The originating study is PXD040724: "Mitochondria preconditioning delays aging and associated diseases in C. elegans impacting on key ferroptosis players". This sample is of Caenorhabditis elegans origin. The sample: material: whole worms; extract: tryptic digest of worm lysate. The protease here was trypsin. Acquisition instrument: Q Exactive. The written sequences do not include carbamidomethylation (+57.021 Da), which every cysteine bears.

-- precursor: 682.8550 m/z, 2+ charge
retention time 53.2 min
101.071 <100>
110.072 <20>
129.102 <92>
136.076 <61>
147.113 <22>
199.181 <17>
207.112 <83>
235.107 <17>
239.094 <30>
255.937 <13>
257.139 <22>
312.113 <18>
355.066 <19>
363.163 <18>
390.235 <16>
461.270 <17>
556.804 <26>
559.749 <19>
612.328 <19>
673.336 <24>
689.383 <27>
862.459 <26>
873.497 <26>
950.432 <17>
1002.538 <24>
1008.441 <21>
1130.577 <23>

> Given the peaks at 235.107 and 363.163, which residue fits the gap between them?
The residue matching the gap of 128.056 is glutamine (Q), residue mass 128.059.

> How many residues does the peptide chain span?
The peptide has 12 residues.

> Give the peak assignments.
101.071  Imm-Q
129.102  y1-18
136.076  Imm-Y
147.113  y1
207.112  a2
235.107  b2
363.163  b3
390.235  y3
461.270  y4
556.804  y10-18^2+
689.383  y6
873.497  y8
1002.538  y9

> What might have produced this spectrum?
AYQEALDIAKDK (99%)

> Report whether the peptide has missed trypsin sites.
1 missed: after K10.

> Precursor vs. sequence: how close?
The computed m/z is 682.8564; the error is therefore -2.1 ppm.